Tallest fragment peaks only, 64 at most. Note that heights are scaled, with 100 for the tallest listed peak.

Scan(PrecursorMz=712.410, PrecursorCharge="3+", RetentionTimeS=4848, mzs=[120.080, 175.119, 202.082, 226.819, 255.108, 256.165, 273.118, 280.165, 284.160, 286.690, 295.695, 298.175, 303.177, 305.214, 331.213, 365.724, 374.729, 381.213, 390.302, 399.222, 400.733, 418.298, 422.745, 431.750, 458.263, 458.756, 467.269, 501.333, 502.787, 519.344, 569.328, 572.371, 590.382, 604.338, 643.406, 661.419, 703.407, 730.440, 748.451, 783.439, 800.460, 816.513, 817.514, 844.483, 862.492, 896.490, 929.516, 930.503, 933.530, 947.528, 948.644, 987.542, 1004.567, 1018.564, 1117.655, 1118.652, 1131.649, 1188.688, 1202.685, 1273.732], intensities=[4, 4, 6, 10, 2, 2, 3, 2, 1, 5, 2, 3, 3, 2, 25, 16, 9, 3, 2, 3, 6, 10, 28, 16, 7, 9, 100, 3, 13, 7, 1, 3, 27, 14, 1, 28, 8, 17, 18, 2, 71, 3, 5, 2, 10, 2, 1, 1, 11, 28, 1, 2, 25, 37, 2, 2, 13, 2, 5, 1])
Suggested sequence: [TMTpro]-LTAASNAAIAFPVTTVAGR
Reliability: 0.99
Molecular formula: C89[13C]7H160N24[15N]2O28
Calculated monoisotopic mass: 2134.2071 Da
Share of listed intensity explained: 61%
Cleavages seen: 15 of 18
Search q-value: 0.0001
Measured neutral mass: 2134.208 Da
Residues the ladder does not order: T14-V16, A17-G18
Annotation:
mz,ion
800.46,y8
1018.56,y10
661.42,b4
947.53,y9
590.38,b3
1004.57,b8
748.45,b5
730.44,b5-H2O
604.34,y6
1131.65,y11
933.53,b7
862.49,b6
418.30,b1
703.41,y7
519.34,b2
202.08,int SN
400.73,y8^2+
1202.69,y12
175.12,y1
120.08,imm(F)
273.12,int ASN
399.22,int PVTT
303.18,y3
501.33,b2-H2O
298.18,int PVT
572.37,b3-H2O
1188.69,b10
783.44,y8-NH3
987.54,b8-NH3
844.48,b6-H2O
390.30,a1
1118.65,b9 isotope
305.21,whole tag
280.17,int PVT-H2O
255.11,int ASN-H2O
1117.66,b9
256.17,int AAI
569.33,int PVTTVA
1273.73,y13
930.50,y9-NH3
929.52,y9-H2O
643.41,b4-H2O

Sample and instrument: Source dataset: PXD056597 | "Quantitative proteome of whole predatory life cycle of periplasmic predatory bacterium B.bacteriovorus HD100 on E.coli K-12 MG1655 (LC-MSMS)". Sample: Bdellovibrio bacteriovorus HD100. Experimental condition: strain: HD100 and K-12 MG1655; material: cell pellet; genotype: wild type; medium: Ca/HEPES buffer. Proteins were proteolysed with trypsin. MS instrument: Orbitrap Fusion Lumos.